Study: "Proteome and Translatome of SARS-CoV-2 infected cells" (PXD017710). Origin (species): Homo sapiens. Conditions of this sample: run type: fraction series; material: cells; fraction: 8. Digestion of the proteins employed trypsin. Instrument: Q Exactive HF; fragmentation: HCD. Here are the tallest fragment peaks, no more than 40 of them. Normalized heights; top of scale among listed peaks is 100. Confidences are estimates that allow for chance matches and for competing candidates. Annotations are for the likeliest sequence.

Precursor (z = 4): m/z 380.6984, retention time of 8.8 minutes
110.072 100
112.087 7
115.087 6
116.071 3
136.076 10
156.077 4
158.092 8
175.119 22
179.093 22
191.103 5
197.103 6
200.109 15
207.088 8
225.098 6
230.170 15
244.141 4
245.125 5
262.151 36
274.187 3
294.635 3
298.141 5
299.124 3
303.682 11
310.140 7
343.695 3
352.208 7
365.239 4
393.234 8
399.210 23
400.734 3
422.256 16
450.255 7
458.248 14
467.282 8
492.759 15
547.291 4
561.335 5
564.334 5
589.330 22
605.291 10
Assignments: immonium H = 110.072 | immonium R-NH3 = 112.087 | immonium Y = 136.076 | y1-NH3+ = 158.092 | y1+ = 175.119 | internal S[Dehydrated]H-CO = 179.093 | y3-H2O++ = 191.103 | internal HS-CO = 197.103 | y3++ = 200.109 | internal S[Dehydrated]H = 207.088 | internal HS = 225.098 | whole tag = 230.170 | y2-H2O+ = 244.141 | y2-NH3+ = 245.125 | y2+ = 262.151 | y5-NH3++ = 294.635 | b3++ = 303.682 | internal PPD = 310.140 | b4-NH3++ = 343.695 | b4++ = 352.208 | a1+ = 365.239 | b1+ = 393.234 | y3+ = 399.210 | b5++ = 400.734 | a2+ = 422.256 | b2+ = 450.255 | b6++ = 458.248 | b7++ = 492.759 | b3-NH3+ = 589.330 | y5+ = 605.291
Match: [TMT6plex]-YGRPPDS[Dehydrated]HHSR
Est. probability: 90%
Lower-ranked matches: none
Monoisotopic mass: 1518.7643 Da
Mass error: +0.1 ppm
Intensity explained: 90%
Backbone bonds with an ion: 10 of 10
From protein: Serine/arginine-rich splicing factor 2 (SRSF2, Q01130)
Residues: 92-102
Order not fixed by the main ion series: none